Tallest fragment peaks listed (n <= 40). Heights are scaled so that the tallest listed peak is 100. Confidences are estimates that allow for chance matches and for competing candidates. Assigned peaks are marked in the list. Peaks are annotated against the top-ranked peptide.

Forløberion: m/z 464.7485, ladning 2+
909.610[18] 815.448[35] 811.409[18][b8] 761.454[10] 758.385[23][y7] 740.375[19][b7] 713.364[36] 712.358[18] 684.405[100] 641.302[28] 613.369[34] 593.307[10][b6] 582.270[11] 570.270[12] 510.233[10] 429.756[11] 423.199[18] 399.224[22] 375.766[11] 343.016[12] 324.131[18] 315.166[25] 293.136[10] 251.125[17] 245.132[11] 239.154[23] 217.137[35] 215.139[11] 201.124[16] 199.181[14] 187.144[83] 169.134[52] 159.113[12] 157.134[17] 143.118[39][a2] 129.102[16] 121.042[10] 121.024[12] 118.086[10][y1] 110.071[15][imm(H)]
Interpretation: AVGEHVFAV
Probability correct: 90%
Modifications: none
Calculated monoisotopic mass: 927.4814 Da
Error: +1.1 ppm
Matched intensity: 15%
Cleavages seen: 4 of 8
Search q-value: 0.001
Protein: E3 SUMO-protein ligase CBX4 (CBX4, O00257)
Order not fixed by the main ion series: A1-V2, G3-V6

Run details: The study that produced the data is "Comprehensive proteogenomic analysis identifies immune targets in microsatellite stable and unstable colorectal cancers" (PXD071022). Species sampled: Homo sapiens. The sample: material: primary tumor tissue (colon); clinical group: colorectal signet ring cell carcinoma; extract: HLA class I peptides (W6/32 immunoprecipitation). The analysis was done without digesting the sample with a protease. Source instrument: Orbitrap Ascend.